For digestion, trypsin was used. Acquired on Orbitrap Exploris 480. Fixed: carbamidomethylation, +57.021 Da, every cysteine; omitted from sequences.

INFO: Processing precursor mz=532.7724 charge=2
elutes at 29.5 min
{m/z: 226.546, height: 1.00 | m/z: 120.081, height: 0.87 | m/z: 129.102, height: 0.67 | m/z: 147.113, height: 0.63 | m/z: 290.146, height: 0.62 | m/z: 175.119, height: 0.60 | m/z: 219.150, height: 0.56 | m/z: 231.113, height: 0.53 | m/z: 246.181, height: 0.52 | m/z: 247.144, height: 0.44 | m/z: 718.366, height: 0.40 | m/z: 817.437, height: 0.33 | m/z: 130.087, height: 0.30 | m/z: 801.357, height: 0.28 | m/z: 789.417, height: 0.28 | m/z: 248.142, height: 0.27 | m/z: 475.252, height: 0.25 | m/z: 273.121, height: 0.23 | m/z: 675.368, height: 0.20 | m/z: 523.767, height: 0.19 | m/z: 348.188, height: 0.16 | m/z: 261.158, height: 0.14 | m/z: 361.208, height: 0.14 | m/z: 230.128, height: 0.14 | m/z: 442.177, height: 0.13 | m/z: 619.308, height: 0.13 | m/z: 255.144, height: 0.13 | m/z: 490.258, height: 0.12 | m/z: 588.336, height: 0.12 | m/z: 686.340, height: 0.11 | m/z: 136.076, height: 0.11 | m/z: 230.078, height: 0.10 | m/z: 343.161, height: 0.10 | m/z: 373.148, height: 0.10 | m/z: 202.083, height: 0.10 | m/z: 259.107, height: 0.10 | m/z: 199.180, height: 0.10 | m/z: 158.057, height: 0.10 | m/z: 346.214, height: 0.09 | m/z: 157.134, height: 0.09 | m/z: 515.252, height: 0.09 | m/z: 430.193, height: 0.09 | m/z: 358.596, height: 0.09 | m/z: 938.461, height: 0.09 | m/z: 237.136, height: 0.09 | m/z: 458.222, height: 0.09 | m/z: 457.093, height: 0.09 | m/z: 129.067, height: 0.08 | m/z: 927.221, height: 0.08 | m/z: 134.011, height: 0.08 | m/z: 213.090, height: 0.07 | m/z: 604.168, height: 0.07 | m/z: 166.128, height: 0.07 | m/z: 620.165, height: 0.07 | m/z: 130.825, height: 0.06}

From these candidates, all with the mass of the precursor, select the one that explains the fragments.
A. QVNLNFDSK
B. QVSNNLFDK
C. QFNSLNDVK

C fits best. Series b and y, matched ions: 1 for A, 1 for B and 7 for C.

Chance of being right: 0.99
Annotation:
m/z 147.113: y1
m/z 246.181: y2
m/z 361.208: y3
m/z 475.252: y4
m/z 588.336: y5
m/z 675.368: y6
m/z 789.417: y7
m/z 129.102: y1-H2O
m/z 130.087: y1-NH3
m/z 458.222: y4-NH3
m/z 259.107: b2-NH3
m/z 373.148: b3-NH3
m/z 801.357: b7-H2O
m/z 248.142: a2
m/z 523.767: precursor-H2O(2+)
m/z 343.161: internal LND
m/z 430.193: internal SLND
m/z 120.081: F immonium
Probably mixed in: VFVVETQGGK (2+), giving b2 247.144, y3 261.158, b3 346.214, y6 619.308, y8 817.437